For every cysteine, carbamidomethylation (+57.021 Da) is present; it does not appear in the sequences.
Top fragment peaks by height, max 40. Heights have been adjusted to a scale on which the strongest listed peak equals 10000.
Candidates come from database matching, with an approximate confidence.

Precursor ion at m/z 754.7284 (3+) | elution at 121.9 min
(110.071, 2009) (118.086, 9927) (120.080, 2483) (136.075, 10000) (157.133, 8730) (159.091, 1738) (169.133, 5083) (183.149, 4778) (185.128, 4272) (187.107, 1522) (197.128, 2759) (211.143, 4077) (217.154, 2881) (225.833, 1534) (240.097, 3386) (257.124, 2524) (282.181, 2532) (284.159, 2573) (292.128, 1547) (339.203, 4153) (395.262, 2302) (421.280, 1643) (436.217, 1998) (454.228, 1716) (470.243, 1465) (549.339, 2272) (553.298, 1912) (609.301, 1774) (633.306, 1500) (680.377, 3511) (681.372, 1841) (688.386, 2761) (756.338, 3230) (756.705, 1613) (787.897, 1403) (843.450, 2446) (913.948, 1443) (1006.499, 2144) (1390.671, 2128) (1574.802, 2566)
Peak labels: 118.086 y1, 217.154 y2, 688.386 y7, 185.128 b2, 282.181 b3, 395.262 b4, 1574.802 b13, 157.133 a2, 284.159 internal PVS, 339.203 internal PIQ, 421.280 internal IPLP, 470.243 internal PIQM, 549.339 internal PLPIQ, 633.306 internal PIQMY, 680.377 internal PLPIQM, 136.075 imm(Y)
Interpretation: AIPLPIQMYYQQQPVSTSVV (90%)
Mods: none | Formula: C104H164N24O30S | Bonds covered: 6 of 19 | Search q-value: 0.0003 | Protein match: AT-rich interactive domain-containing protein 2 (ARID2, Q68CP9) | Location: 603-622 | Taxon: Homo sapiens | Peptide ends: one end was not made by the enzyme

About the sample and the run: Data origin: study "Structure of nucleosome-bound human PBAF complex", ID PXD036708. The biological source of the sample is Homo sapiens. Conditions of this sample: strain: Expi293F; material: purified recombinant PBAF complex bound to acetylated nucleosome; treatment: DSS cross-linking with ADP-BeF3. Digestion protease: trypsin. Spectra from Q Exactive, fragmentation method HCD.